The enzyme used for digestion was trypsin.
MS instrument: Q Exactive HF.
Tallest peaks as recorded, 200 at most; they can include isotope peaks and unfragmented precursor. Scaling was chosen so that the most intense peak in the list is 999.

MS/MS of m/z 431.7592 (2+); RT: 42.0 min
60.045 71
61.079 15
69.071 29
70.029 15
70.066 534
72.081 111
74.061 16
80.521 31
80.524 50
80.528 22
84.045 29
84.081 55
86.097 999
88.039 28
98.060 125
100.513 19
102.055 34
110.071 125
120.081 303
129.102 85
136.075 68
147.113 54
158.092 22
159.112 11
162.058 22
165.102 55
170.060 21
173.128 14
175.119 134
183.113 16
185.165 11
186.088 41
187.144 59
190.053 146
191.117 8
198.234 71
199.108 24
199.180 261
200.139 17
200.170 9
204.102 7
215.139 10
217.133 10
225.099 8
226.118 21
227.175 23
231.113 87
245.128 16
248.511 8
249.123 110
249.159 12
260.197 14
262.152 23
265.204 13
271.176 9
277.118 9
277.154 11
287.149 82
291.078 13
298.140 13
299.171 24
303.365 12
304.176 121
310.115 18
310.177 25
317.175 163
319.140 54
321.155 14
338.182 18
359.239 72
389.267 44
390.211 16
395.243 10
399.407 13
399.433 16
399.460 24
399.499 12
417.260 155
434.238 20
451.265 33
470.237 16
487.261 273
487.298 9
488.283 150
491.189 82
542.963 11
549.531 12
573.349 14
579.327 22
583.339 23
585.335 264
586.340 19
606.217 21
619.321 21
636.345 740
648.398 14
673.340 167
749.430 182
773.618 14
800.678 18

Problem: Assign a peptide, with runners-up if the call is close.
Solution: ILGQLYR
Certainty: firm, 99%

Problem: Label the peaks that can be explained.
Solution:
175.119	y1
338.182	y2
451.265	y3
579.327	y4
636.345	y5
749.430	y6
227.175	b2
158.092	y1-NH3
321.155	y2-NH3
434.238	y3-NH3
619.321	y5-NH3
199.180	a2
299.171	internal LGQ
84.045	Imm-Q-NH3
86.097	Imm-L/I
136.075	Imm-Y